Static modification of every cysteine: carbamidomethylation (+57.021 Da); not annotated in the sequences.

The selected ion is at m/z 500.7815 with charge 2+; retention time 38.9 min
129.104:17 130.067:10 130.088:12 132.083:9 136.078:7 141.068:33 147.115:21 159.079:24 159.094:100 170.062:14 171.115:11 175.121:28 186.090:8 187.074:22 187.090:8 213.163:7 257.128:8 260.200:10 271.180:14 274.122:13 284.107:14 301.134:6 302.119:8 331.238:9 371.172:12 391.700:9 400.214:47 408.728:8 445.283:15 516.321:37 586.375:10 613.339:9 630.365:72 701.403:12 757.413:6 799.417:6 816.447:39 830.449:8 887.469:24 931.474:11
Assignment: LGEDGQILR - 0.90
Modified residues: none | Calculated mass: 999.5349 Da | Matched intensity: 14% | Cleavages seen: 5 of 8 | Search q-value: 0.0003 | Organism: Carnobacterium maltaromaticum | Residues the ladder does not order: G5-L8
Ions assigned:
- 175.121: y1
- 586.375: y5
- 701.403: y6
- 830.449: y7
- 887.469: y8
- 171.115: b2
- 271.180: y2-NH3
Another precursor seems to contribute: ADWNANALK, charge 2, m/z 501.76; its peaks: y1 147.115, b2 187.074, y2 260.200, y3 331.238, y4 445.283, y5 516.321, y6 630.365, y7 816.447, y8 931.474

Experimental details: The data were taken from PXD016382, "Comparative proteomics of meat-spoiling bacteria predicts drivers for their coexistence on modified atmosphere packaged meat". Experimental condition: material: bacterial cells; medium: meat simulation medium; time: exponential growth phase. The proteins were cleaved with trypsin. Instrument and fragmentation method: Q Exactive HF-X, HCD.